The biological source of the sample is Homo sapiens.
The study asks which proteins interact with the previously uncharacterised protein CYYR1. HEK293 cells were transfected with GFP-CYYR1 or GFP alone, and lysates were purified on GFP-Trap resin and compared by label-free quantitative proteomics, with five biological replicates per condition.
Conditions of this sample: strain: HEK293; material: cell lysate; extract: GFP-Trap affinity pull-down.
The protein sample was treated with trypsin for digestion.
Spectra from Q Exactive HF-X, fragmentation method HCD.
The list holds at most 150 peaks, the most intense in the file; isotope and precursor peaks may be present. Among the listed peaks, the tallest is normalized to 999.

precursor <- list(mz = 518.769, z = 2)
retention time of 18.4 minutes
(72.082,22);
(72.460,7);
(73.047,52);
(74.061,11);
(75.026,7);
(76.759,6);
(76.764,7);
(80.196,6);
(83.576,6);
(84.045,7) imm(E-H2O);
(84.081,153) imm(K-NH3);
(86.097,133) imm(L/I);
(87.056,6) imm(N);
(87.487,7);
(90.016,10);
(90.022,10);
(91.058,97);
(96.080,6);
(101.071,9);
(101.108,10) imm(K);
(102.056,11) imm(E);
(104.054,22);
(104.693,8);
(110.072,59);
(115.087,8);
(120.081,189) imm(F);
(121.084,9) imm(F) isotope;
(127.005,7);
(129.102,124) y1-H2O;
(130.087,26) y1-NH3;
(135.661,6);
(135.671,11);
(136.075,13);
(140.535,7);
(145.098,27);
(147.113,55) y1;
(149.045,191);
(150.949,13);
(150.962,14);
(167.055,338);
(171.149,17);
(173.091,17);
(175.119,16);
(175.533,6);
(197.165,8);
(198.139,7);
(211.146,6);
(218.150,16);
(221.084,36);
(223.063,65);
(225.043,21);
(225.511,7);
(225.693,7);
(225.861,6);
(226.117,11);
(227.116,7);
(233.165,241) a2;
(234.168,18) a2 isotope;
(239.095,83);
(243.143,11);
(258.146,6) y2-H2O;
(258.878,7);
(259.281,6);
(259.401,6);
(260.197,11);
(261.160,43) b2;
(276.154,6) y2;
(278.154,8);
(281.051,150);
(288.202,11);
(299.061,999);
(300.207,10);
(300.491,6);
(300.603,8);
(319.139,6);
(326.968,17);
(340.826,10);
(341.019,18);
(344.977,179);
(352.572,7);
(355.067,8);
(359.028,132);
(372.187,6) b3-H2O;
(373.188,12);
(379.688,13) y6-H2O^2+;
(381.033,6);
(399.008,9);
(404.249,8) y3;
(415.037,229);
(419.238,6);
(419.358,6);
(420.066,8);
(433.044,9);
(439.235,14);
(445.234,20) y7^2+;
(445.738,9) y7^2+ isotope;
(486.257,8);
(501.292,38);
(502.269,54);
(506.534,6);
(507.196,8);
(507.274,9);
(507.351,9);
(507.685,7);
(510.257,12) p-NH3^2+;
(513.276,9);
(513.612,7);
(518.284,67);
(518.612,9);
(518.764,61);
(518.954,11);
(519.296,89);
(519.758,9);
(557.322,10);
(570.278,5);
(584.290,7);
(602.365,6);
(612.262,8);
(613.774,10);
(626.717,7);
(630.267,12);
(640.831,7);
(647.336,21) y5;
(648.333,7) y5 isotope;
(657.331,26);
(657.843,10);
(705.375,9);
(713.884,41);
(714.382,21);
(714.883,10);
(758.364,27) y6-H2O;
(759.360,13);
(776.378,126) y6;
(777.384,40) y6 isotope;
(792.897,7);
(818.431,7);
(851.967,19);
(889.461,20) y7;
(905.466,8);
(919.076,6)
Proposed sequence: FIEENKEK
Certainty: high, 99%
Modifications: none | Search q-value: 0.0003 | Organism: Homo sapiens | Neutral mass: 1035.523 Da | Residues whose order the peaks leave open: E4-N5